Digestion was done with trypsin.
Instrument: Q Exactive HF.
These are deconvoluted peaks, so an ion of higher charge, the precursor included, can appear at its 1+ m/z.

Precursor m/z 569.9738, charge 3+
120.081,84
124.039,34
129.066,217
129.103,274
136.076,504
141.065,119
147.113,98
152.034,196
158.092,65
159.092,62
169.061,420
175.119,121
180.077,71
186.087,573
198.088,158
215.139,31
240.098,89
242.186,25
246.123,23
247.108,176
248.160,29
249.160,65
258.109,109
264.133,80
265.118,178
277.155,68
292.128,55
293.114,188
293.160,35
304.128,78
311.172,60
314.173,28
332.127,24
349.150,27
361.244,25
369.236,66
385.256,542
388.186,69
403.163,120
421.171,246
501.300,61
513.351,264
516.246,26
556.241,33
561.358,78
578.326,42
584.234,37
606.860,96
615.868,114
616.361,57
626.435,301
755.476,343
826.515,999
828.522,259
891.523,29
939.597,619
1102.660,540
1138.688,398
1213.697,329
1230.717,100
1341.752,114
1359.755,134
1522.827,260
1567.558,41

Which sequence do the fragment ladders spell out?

The precursor ion (m/z 569.9738, charge 3+) has a neutral mass of 1706.900 Da.

Beginning at water plus a proton (19.018), read the y ions from the C-terminus:
y1 175.119: +156.101 = R
y3 385.256: +210.137 = a mass that would fit L/I + P
y4 513.351: +128.095 = K
y5 626.435: +113.084 = L/I
y6 755.476: +129.041 = E
y7 826.515: +71.039 = A
y8 939.597: +113.082 = L/I
y9 1102.660: +163.063 = Y
y10 1230.717: +128.057 = Q
y11 1359.755: +129.038 = E
y12 1522.827: +163.072 = Y
From the last y ion up to MH+: 185.08 = a mass that would fit A + N, or G + Q

Starting from a proton (1.007), the b series reads from the N-terminus:
b2 186.087: +185.080 = a mass that would fit A + N, or G + Q
b3 349.150: +163.063 = Y

Result: [185.080 Da]YEQYLAELK[210.137 Da]R, incomplete where a mass is shown. Each L may be isoleucine.

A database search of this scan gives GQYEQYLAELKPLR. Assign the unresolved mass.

The gap of 185.080 is GQ, calculated 185.080.
The gap of 210.137 is PL, calculated 210.137.
Whole peptide: calculated 1706.899 Da, measured 1706.900.

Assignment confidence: 0.99
Identified fragments: {"136.076": "imm(Y)", "158.092": "a2", "169.061": "b2-NH3", "175.119": "y1", "186.087": "b2", "240.098": "int EQ-H2O", "242.186": "int LK", "249.160": "int YL-CO", "258.109": "int EQ", "264.133": "int QY-CO", "265.118": "int YE-CO", "277.155": "int YL", "292.128": "int QY", "293.114": "int YE", "314.173": "int LAE", "332.127": "b3-NH3", "349.150": "b3", "369.236": "y6-H2O 2+", "385.256": "y3", "403.163": "int QYE-H2O", "421.171": "int QYE", "513.351": "y4", "584.234": "int YEQY", "606.860": "y10-H2O 2+", "615.868": "y10 2+", "626.435": "y5", "755.476": "y6", "826.515": "y7", "939.597": "y8", "1102.660": "y9", "1213.697": "y10-NH3", "1230.717": "y10", "1341.752": "y11-H2O", "1359.755": "y11", "1522.827": "y12"}